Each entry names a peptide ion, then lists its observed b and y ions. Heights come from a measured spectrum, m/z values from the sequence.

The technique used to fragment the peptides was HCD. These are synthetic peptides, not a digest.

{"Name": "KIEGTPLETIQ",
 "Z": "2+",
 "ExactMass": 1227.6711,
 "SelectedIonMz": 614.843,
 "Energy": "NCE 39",
 "m_z": [147.076, 242.186, 260.160, 313.679, 361.208, 370.221, 371.229, 428.250, 434.742, 485.266, 529.298, 626.351, 700.388, 739.435, 868.477, 969.525, 1082.609],
 "intensity": [9999, 305, 1820, 346, 117, 118, 542, 164, 97, 188, 2580, 328, 74, 1235, 920, 605, 88],
 "ion": ["y1", "b2", "y2", "b6++", "y3", "b7++", "b3", "b4", "b8++", "b9++", "b5", "b6", "y6", "b7", "b8", "b9", "b10"]}

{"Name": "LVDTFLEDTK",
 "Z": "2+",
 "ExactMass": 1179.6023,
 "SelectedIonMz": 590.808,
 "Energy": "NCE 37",
 "m_z": [147.113, 213.160, 248.160, 328.187, 363.187, 376.695, 429.234, 492.230, 576.303, 605.314, 752.383, 853.430, 968.457, 1067.526],
 "intensity": [1824, 5893, 9999, 1677, 6337, 62, 330, 5746, 232, 5307, 3073, 3015, 7885, 1498],
 "ion": ["y1", "b2", "y2", "b3", "y3", "y6++", "b4", "y4", "b5", "y5", "y6", "y7", "y8", "y9"]}

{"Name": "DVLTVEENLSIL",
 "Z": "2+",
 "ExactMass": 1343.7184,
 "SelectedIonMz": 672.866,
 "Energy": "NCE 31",
 "m_z": [132.102, 215.103, 245.186, 328.187, 332.218, 429.234, 528.303, 657.345, 786.388, 900.431, 1013.515, 1017.546, 1100.547],
 "intensity": [4128, 9999, 4321, 2964, 463, 3672, 1427, 1583, 1612, 1881, 2311, 426, 582],
 "ion": ["y1", "b2", "y2", "b3", "y3", "b4", "b5", "b6", "b7", "b8", "b9", "y9", "b10"]}

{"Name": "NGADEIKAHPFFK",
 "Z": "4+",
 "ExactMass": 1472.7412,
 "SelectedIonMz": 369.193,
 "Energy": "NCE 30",
 "m_z": [147.113, 172.072, 269.655, 292.169, 294.181, 329.864, 338.184, 373.703, 411.221, 434.900, 437.750, 441.250, 494.292, 538.302, 558.814, 616.327, 675.361, 746.398, 874.493],
 "intensity": [2973, 229, 9999, 732, 3444, 1229, 619, 2385, 2361, 1088, 2137, 2861, 1898, 6742, 743, 1431, 378, 2138, 849],
 "ion": ["y1", "b2", "y4++", "y7+++", "y2", "y8+++", "y5++", "y6++", "y10+++", "y11+++", "y7++", "y3", "y8++", "y4", "y9++", "y10++", "y5", "y6", "y7"]}

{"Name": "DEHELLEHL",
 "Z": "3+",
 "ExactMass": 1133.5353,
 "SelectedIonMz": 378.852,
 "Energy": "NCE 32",
 "m_z": [132.102, 269.161, 382.136, 398.203, 511.178, 511.287, 624.262, 624.372],
 "intensity": [3708, 9999, 6049, 5297, 4716, 2226, 1280, 832],
 "ion": ["y1", "y2", "b3", "y3", "b4", "y4", "b5", "y5"]}

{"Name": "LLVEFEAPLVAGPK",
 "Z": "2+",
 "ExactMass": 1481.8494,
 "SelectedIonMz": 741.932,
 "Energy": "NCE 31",
 "m_z": [147.113, 227.175, 301.187, 326.244, 341.218, 372.224, 455.286, 471.293, 514.792, 681.429, 752.466, 881.509, 1028.578, 1157.620, 1256.688],
 "intensity": [846, 9999, 1545, 1771, 279, 1435, 1459, 652, 439, 5986, 4079, 4277, 5356, 5541, 2939],
 "ion": ["y1", "b2", "y3", "b3", "y7++", "y4", "b4", "y5", "y10++", "y7", "y8", "y9", "y10", "y11", "y12"]}

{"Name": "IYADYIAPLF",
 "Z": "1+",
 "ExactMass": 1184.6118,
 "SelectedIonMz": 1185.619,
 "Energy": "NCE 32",
 "m_z": [166.086, 277.155, 279.170, 348.192, 376.223, 447.260, 463.219, 626.282, 739.366, 810.403, 907.456],
 "intensity": [188, 5893, 1681, 5009, 5043, 3017, 9999, 4340, 554, 215, 50],
 "ion": ["y1", "b2", "y2", "b3", "y3", "y4", "b4", "b5", "b6", "b7", "b8"]}

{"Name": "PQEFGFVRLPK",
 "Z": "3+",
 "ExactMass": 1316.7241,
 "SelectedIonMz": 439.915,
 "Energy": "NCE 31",
 "m_z": [147.113, 226.119, 244.166, 306.713, 355.161, 357.250, 380.247, 408.758, 481.248, 482.292, 502.230, 513.351, 537.790, 546.814, 559.251, 586.317, 610.843, 612.419, 706.320, 759.488, 816.509, 961.489, 963.577, 1074.573, 1092.620],
 "intensity": [2583, 6708, 4992, 484, 3288, 1078, 694, 2573, 9086, 4194, 914, 3584, 9999, 5751, 2003, 545, 4902, 4741, 716, 1886, 6103, 762, 3603, 394, 724],
 "ion": ["y1", "b2", "y2", "y5++", "b3", "y3", "y6++", "y7++", "b8++", "y8++", "b4", "y4", "b9++", "y9++", "b5", "b10++", "y10++", "y5", "b6", "y6", "y7", "b8", "y8", "b9", "y9"]}

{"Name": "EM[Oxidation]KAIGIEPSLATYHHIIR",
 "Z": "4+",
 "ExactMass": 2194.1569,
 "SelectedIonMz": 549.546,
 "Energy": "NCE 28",
 "m_z": [175.119, 269.677, 277.085, 280.161, 288.203, 323.665, 338.206, 380.207, 401.287, 404.228, 419.738, 436.579, 444.728, 470.262, 476.217, 505.780, 538.346, 562.322, 589.301, 605.838, 640.367, 646.323, 654.365, 675.405, 718.886, 759.407, 803.939, 838.468, 888.450, 939.516, 1010.553, 1123.637, 1210.669],
 "intensity": [326, 211, 100, 225, 247, 55, 210, 150, 324, 49, 221, 5058, 355, 736, 126, 1562, 812, 1181, 254, 2171, 153, 408, 9999, 684, 654, 359, 60, 448, 362, 622, 479, 56, 49],
 "ion": ["y1", "y4++", "b2", "y6+++", "y2", "b6++", "y5++", "b7++", "y3", "y10+++", "y6++", "y11+++", "b8++", "y7++", "b4", "y8++", "y4", "y9++", "b5", "y10++", "y17+++", "b6", "y11++", "y5", "y12++", "b7", "y14++", "y6", "b8", "y7", "y8", "y9", "y10"]}

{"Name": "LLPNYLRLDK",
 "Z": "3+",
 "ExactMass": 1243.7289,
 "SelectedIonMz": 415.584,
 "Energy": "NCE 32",
 "m_z": [147.113, 227.175, 262.140, 375.224, 404.240, 461.261, 509.788, 566.330, 601.334, 644.409, 807.472, 921.515, 1018.568],
 "intensity": [3232, 3769, 928, 608, 1047, 1903, 9789, 450, 91, 3413, 7114, 9999, 256],
 "ion": ["y1", "b2", "y2", "y3", "y6++", "y7++", "y8++", "y9++", "b5", "y5", "y6", "y7", "y8"]}

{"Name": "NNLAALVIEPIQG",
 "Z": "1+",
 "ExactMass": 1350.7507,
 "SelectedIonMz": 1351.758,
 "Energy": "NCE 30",
 "m_z": [204.098, 229.093, 342.177, 413.214, 414.235, 484.251, 543.277, 597.336, 696.404, 809.488, 938.531],
 "intensity": [2795, 3091, 5331, 4824, 6640, 8476, 1295, 9999, 7553, 2164, 1207],
 "ion": ["y2", "b2", "b3", "b4", "y4", "b5", "y5", "b6", "b7", "b8", "b9"]}

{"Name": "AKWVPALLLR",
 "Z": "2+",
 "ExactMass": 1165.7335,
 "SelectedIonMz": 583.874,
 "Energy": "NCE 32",
 "m_z": [175.119, 200.139, 288.203, 341.734, 386.219, 391.268, 401.287, 440.276, 485.287, 514.371, 548.355, 582.340, 585.408, 653.377, 682.461, 766.461, 781.529, 879.545, 967.609, 1095.704],
 "intensity": [327, 2158, 64, 381, 1579, 12, 87, 60, 1465, 78, 330, 20, 217, 10, 9999, 17, 2450, 13, 4990, 16],
 "ion": ["y1", "b2", "y2", "y6++", "b3", "y7++", "y3", "b8++", "b4", "y4", "y9++", "b5", "y5", "b6", "y6", "b7", "y7", "b8", "y8", "y9"]}

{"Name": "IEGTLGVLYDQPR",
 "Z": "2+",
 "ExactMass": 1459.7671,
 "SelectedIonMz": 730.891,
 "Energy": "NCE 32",
 "m_z": [175.119, 243.134, 272.172, 300.155, 396.206, 400.230, 401.203, 514.287, 515.257, 530.793, 571.309, 581.317, 670.377, 674.349, 678.321, 783.461, 791.405, 890.473, 947.495, 1060.579, 1161.626, 1218.648, 1347.690],
 "intensity": [417, 4797, 1950, 1676, 114, 5156, 1979, 235, 1736, 77, 185, 21, 334, 27, 4475, 82, 7494, 2212, 9999, 3193, 603, 3591, 584],
 "ion": ["y1", "b2", "y2", "b3", "y6++", "y3", "b4", "b5", "y4", "y9++", "b6", "y10++", "b7", "y12++", "y5", "b8", "y6", "y7", "y8", "y9", "y10", "y11", "y12"]}